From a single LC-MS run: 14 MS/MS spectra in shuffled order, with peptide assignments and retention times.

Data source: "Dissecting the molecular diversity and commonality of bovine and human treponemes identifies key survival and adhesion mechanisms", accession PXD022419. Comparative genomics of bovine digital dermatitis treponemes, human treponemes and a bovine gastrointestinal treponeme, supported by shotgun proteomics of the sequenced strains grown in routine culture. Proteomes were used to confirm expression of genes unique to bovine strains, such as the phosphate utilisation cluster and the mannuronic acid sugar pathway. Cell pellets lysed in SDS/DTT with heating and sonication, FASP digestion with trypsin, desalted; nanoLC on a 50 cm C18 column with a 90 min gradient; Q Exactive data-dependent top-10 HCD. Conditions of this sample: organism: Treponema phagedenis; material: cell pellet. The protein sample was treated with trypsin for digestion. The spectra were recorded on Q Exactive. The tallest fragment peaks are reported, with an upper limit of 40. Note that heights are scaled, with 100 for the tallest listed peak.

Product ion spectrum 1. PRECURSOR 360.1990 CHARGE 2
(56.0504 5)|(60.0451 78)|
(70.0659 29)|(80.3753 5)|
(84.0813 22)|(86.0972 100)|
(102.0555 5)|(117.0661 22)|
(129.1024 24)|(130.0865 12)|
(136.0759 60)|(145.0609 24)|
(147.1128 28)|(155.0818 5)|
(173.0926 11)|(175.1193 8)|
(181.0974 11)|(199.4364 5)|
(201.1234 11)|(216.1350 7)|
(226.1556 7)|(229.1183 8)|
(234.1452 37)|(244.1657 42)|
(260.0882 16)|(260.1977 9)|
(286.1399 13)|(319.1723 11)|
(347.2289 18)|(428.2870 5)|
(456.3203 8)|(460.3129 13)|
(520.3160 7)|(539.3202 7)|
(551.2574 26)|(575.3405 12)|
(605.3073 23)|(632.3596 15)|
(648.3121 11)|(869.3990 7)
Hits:
* SGDLLSK | strong, 90%
Ion assignments:
147.1128  y1
234.1452  y2
347.2289  y3
460.3129  y4
575.3405  y5
632.3596  y6
145.0609  b2
260.0882  b3
129.1024  y1-H2O
130.0865  y1-NH3
216.1350  y2-H2O
60.0451  a1
117.0661  a2
201.1234  internal LS
229.1183  internal DL
286.1399  internal GDL
84.0813  imm(K-NH3)
86.0972  imm(L/I)
Recorded at 24.8 min

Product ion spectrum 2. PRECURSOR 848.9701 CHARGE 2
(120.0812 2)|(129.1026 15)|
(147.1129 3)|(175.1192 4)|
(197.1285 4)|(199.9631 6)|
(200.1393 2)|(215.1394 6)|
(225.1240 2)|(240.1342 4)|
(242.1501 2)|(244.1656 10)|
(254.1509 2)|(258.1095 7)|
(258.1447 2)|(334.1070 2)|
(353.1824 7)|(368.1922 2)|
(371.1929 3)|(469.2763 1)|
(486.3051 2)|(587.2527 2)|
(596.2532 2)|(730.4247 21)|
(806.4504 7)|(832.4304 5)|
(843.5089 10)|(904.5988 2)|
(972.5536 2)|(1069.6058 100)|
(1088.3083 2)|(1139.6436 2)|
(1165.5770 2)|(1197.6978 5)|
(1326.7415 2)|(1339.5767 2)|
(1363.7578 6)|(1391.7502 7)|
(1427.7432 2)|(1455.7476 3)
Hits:
* EIQEKPEIPFPLTR | very strong, 99%
Ion assignments:
175.1192  y1
486.3051  y4
730.4247  y6
843.5089  y7
972.5536  y8
1069.6058  y9
1197.6978  y10
1326.7415  y11
371.1929  b3
469.2763  y4-NH3
225.1240  b2-H2O
353.1824  b3-H2O
215.1394  a2
240.1342  internal EK-H2O
242.1501  internal IQ
258.1095  internal QE
258.1447  internal EK
120.0812  imm(F)
Recorded at 52.9 min

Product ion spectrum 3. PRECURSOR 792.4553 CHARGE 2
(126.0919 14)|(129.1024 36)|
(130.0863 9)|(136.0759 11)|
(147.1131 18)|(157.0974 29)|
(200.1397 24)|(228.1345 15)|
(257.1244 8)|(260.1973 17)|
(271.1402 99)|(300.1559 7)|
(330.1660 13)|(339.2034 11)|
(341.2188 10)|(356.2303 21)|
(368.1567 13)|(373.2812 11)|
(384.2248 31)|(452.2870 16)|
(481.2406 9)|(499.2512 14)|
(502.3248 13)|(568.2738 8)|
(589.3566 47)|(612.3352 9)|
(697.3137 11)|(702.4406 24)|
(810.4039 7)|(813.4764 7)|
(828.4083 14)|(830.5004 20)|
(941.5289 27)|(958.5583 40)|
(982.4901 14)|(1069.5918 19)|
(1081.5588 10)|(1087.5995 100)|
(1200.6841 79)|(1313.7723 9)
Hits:
* GVNLLEQQISEIIK | very strong, 99%
Ion assignments:
147.1131  y1
260.1973  y2
373.2812  y3
502.3248  y4
589.3566  y5
702.4406  y6
830.5004  y7
958.5583  y8
1087.5995  y9
1200.6841  y10
1313.7723  y11
157.0974  b2
271.1402  b3
384.2248  b4
130.0863  y1-NH3
813.4764  y7-NH3
941.5289  y8-NH3
1069.5918  y9-H2O
129.1024  a2
356.2303  a4
200.1397  internal NL-CO
228.1345  internal NL
257.1244  internal QQ
330.1660  internal ISE
341.2188  internal NLL
499.2512  internal LEQQ
Recorded at 73.2 min

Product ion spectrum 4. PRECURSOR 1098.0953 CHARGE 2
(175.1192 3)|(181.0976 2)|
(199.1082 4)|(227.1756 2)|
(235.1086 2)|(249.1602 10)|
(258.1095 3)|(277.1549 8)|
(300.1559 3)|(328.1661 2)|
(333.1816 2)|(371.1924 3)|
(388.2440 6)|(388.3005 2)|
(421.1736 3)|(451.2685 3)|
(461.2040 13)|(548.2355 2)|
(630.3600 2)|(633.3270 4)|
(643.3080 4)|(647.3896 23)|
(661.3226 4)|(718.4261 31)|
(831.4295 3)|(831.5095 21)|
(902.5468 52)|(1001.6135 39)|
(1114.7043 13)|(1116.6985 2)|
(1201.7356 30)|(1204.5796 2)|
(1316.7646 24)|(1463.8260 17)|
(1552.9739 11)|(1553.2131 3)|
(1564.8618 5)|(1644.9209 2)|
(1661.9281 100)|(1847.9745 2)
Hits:
* LYAGEPTFDSLVAIAPVIYR | very strong, 99%
Ion assignments:
175.1192  y1
451.2685  y3
647.3896  y5
718.4261  y6
831.5095  y7
902.5468  y8
1001.6135  y9
1114.7043  y10
1201.7356  y11
1316.7646  y12
1463.8260  y13
1564.8618  y14
1661.9281  y15
1847.9745  y17
277.1549  b2
630.3600  y5-NH3
1644.9209  y15-NH3
249.1602  a2
181.0976  internal PT-H2O
199.1082  internal PT
235.1086  internal YA
258.1095  internal AGE
421.1736  internal YAGE
461.2040  internal PTFD
548.2355  internal PTFDS
661.3226  internal PTFDSL
Recorded at 79.6 min

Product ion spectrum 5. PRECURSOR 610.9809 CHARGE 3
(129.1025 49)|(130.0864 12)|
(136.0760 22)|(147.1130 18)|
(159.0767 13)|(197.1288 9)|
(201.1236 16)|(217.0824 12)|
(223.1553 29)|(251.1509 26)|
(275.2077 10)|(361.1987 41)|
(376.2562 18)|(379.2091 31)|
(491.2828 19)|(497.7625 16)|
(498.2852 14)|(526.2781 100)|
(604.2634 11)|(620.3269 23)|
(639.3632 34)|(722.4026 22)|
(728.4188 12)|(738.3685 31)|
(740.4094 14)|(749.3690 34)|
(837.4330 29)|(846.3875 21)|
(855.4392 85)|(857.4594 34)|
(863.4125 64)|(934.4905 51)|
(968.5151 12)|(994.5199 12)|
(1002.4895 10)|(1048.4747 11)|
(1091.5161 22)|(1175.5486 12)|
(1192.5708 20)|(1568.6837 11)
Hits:
* HIQFLTDLNEEDTKK | very strong, 99%
Ion assignments:
147.1130  y1
275.2077  y2
376.2562  y3
491.2828  y4
620.3269  y5
749.3690  y6
863.4125  y7
1091.5161  y9
1192.5708  y10
251.1509  b2
379.2091  b3
526.2781  b4
639.3632  b5
740.4094  b6
855.4392  b7
968.5151  b8
129.1025  y1-H2O
130.0864  y1-NH3
846.3875  y7-NH3
1175.5486  y10-NH3
361.1987  b3-H2O
722.4026  b6-H2O
837.4330  b7-H2O
223.1553  a2
498.2852  a4
217.0824  internal TD
Recorded at 42.2 min

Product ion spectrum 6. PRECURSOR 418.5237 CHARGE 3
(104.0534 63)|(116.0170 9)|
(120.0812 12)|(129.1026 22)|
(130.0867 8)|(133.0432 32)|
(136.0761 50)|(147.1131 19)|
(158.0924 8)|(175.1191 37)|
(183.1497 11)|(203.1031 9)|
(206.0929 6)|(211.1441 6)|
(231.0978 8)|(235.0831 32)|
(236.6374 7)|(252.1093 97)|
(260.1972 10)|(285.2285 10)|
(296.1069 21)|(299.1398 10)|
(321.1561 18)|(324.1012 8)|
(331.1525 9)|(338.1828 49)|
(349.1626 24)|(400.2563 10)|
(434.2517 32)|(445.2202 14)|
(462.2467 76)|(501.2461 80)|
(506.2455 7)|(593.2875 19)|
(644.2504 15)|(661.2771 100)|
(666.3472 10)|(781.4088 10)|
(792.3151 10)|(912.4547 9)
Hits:
* NHPIMC(+57.02)YYR | very strong, 99%
Ion assignments:
175.1191  y1
338.1828  y2
501.2461  y3
661.2771  y4
792.3151  y5
252.1093  b2
349.1626  b3
462.2467  b4
593.2875  b5
158.0924  y1-NH3
321.1561  y2-NH3
644.2504  y4-NH3
235.0831  b2-NH3
331.1525  b3-H2O
445.2202  b4-NH3
434.2517  a4
183.1497  internal PI-CO
211.1441  internal PI
296.1069  internal C(+57.02)Y-CO
324.1012  internal C(+57.02)Y
104.0534  imm(M)
133.0432  imm(C(cam))
136.0761  imm(Y)
Recorded at 31.4 min

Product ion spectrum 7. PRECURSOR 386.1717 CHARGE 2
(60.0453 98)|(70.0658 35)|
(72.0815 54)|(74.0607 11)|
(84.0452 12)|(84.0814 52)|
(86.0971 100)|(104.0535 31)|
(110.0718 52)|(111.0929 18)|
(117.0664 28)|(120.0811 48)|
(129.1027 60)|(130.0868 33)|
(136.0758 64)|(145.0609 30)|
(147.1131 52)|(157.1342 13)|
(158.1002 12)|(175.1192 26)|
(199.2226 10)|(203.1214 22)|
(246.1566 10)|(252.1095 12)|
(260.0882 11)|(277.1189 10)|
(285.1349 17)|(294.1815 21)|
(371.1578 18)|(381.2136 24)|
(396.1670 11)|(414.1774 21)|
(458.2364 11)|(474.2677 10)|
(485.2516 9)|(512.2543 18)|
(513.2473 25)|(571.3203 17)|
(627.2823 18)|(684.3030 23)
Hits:
* SGDMSFK | very strong, 99%
Ion assignments:
147.1131  y1
294.1815  y2
381.2136  y3
512.2543  y4
627.2823  y5
684.3030  y6
145.0609  b2
260.0882  b3
129.1027  y1-H2O
130.0868  y1-NH3
60.0453  a1
117.0664  a2
84.0814  imm(K-NH3)
104.0535  imm(M)
120.0811  imm(F)
Recorded at 26.0 min

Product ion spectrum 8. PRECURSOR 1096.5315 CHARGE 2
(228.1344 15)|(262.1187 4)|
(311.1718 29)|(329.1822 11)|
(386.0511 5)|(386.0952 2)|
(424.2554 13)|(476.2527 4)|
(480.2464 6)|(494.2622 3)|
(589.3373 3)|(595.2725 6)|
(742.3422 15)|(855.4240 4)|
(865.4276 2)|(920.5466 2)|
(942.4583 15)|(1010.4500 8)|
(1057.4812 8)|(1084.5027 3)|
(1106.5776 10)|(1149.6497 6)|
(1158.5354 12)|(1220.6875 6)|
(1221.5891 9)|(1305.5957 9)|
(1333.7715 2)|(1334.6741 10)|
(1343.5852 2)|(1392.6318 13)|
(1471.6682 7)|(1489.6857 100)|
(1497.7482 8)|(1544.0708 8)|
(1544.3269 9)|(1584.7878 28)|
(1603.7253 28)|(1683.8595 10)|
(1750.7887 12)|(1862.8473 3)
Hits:
* NLTLFNPSFTDSLFDAFDK | very strong, 99%
Ion assignments:
480.2464  y4
595.2725  y5
742.3422  y6
855.4240  y7
942.4583  y8
1057.4812  y9
1158.5354  y10
1305.5957  y11
1392.6318  y12
1489.6857  y13
1603.7253  y14
1750.7887  y15
228.1344  b2
329.1822  b3
589.3373  b5
1471.6682  y13-H2O
311.1718  b3-H2O
424.2554  b4-H2O
262.1187  internal FN
476.2527  internal TLFN
Recorded at 89.8 min

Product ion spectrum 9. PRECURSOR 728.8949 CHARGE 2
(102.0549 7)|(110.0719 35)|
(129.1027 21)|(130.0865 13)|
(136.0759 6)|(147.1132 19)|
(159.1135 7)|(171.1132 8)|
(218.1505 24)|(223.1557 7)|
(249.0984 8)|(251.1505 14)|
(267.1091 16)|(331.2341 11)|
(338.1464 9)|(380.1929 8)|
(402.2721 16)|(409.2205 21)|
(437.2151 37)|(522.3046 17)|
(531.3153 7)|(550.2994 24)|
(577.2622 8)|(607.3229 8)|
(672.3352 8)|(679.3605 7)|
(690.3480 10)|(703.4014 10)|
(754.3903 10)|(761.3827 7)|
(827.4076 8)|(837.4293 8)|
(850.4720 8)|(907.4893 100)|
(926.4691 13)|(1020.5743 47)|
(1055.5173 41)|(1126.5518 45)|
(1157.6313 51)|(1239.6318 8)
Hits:
* VAEHLGFTAEALAK | very strong, 99%
Ion assignments:
147.1132  y1
218.1505  y2
331.2341  y3
402.2721  y4
531.3153  y5
703.4014  y7
850.4720  y8
907.4893  y9
1020.5743  y10
1157.6313  y11
679.3605  y13++
171.1132  b2
437.2151  b4
550.2994  b5
607.3229  b6
754.3903  b7
926.4691  b9
1055.5173  b10
1126.5518  b11
1239.6318  b12
129.1027  y1-H2O
130.0865  y1-NH3
837.4293  b8-H2O
409.2205  a4
522.3046  a5
223.1557  internal HL-CO
249.0984  internal EH-H2O
251.1505  internal HL
267.1091  internal EH
338.1464  internal AEH
380.1929  internal EHL
102.0549  imm(E)
110.0719  imm(H)
Recorded at 42.8 min

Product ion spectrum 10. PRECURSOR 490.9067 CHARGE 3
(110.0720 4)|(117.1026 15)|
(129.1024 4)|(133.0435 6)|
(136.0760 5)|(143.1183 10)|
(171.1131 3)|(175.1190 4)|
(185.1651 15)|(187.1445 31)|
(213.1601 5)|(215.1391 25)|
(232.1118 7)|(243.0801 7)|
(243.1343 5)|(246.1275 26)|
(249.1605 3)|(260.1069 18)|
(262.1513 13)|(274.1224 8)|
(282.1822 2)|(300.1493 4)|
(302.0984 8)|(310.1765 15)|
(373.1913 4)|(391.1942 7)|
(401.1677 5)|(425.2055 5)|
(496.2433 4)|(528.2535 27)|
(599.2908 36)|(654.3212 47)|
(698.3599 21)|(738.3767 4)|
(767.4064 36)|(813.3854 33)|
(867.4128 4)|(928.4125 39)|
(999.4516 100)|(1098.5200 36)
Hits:
* VC(+57.02)IVADDVAHESR | very strong, 99%
Ion assignments:
175.1190  y1
262.1513  y2
391.1942  y3
528.2535  y4
599.2908  y5
300.1493  y5++
698.3599  y6
813.3854  y7
928.4125  y8
999.4516  y9
1098.5200  y10
260.1069  b2
373.1913  b3
232.1118  a2
143.1183  internal VA-CO
171.1131  internal VA
185.1651  internal IV-CO
213.1601  internal IV
246.1275  internal C(+57.02)I-CO
274.1224  internal C(+57.02)I
302.0984  internal ADD
401.1677  internal VADD
110.0720  imm(H)
133.0435  imm(C(cam))
Recorded at 33.2 min

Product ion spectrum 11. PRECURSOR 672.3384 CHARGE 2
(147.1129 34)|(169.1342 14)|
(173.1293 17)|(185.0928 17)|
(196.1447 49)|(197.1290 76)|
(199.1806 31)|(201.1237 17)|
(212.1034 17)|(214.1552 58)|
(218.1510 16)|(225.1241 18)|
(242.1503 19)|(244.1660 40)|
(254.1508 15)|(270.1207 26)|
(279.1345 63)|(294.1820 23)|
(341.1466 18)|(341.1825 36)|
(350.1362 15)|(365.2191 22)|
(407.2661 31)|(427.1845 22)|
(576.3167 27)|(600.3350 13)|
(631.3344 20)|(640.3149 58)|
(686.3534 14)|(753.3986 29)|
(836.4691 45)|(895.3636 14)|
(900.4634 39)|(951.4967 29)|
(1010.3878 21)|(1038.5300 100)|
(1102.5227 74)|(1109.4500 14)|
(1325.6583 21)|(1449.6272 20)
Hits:
* QISDFLM(+15.99)QFAK | very strong, 99%
Ion assignments:
147.1129  y1
218.1510  y2
365.2191  y3
640.3149  y5
753.3986  y6
900.4634  y7
1102.5227  y9
242.1503  b2
201.1237  y2-NH3
576.3167  y5-CH4SO
836.4691  y7-CH4SO
951.4967  y8-CH4SO
1038.5300  y9-CH4SO
225.1241  b2-NH3
427.1845  b4-NH3
686.3534  b6-H2O
214.1552  a2
350.1362  internal SDF
Recorded at 67.2 min

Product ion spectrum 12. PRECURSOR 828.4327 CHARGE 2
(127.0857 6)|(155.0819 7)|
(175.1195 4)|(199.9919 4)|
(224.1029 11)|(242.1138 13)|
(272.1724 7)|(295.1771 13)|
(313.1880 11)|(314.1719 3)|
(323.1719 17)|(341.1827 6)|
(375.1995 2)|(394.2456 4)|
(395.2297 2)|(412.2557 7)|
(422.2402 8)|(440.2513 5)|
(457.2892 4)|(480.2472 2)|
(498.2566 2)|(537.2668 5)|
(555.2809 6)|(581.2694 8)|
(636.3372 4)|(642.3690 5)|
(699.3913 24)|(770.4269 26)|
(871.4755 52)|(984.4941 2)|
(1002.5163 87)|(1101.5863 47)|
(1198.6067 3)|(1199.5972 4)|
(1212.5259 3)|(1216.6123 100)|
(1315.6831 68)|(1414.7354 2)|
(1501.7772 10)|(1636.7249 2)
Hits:
* GPSVVDVMTAGGQGKPR | very strong, 99%
Ion assignments:
175.1195  y1
272.1724  y2
457.2892  y4
642.3690  y6
699.3913  y7
770.4269  y8
871.4755  y9
1002.5163  y10
1101.5863  y11
1216.6123  y12
1315.6831  y13
1501.7772  y15
155.0819  b2
242.1138  b3
341.1827  b4
440.2513  b5
555.2809  b6
1198.6067  y12-H2O
1199.5972  y12-NH3
224.1029  b3-H2O
323.1719  b4-H2O
422.2402  b5-H2O
537.2668  b6-H2O
636.3372  b7-H2O
127.0857  a2
313.1880  a4
412.2557  a5
314.1719  internal VVD
498.2566  internal PSVVD
Recorded at 39.5 min

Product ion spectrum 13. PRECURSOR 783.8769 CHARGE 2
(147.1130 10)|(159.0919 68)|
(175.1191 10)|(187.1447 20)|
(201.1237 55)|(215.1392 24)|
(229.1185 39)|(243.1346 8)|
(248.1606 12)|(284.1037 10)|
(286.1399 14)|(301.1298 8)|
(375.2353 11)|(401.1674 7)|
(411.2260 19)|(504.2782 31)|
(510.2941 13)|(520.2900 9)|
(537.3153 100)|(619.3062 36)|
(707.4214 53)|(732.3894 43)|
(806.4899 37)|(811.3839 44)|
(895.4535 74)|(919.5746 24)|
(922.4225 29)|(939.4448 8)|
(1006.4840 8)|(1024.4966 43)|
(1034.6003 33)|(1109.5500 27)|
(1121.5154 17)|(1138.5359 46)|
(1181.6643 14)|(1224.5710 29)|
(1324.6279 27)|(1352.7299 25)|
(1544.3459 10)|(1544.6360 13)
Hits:
* ELWNEYIDESLR | very strong, 99%
Ion assignments:
175.1191  y1
375.2353  y3
504.2782  y4
619.3062  y5
732.3894  y6
895.4535  y7
1024.4966  y8
1138.5359  y9
1324.6279  y10
243.1346  b2
1006.4840  y8-H2O
1121.5154  y9-NH3
215.1392  a2
201.1237  internal SL
229.1185  internal ID
301.1298  internal WN
159.0919  imm(W)
Probably mixed in: TLGNFDLVGIPPAPR (2+), giving y5 537.3153, y7 707.4214, y8 806.4899, y9 919.5746, y10 1034.6003, y11 1181.6643, y13 1352.7299
Recorded at 66.8 min

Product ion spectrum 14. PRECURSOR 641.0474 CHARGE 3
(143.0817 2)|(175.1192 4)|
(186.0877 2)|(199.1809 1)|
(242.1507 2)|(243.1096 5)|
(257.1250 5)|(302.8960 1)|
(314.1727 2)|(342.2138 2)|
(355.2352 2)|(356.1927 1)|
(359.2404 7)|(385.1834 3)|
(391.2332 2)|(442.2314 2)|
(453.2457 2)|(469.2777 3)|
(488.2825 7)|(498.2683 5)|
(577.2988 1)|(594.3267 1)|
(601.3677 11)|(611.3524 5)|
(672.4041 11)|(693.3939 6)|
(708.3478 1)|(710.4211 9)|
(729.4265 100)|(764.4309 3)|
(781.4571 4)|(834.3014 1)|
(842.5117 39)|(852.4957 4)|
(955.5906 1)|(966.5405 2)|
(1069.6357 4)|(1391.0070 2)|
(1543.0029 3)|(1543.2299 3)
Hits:
* AANQILVAANLIGAIEAIR | very strong, 99%
Ion assignments:
175.1192  y1
359.2404  y3
488.2825  y4
601.3677  y5
672.4041  y6
729.4265  y7
842.5117  y8
955.5906  y9
1069.6357  y10
143.0817  b2
257.1250  b3
385.1834  b4
498.2683  b5
611.3524  b6
710.4211  b7
781.4571  b8
852.4957  b9
966.5405  b10
342.2138  y3-NH3
594.3267  b6-NH3
693.3939  b7-NH3
764.4309  b8-NH3
186.0877  internal AN
242.1507  internal QI
243.1096  internal NQ
314.1727  internal AIE
355.2352  internal QIL
356.1927  internal NQI
469.2777  internal NQIL
Recorded at 88.5 min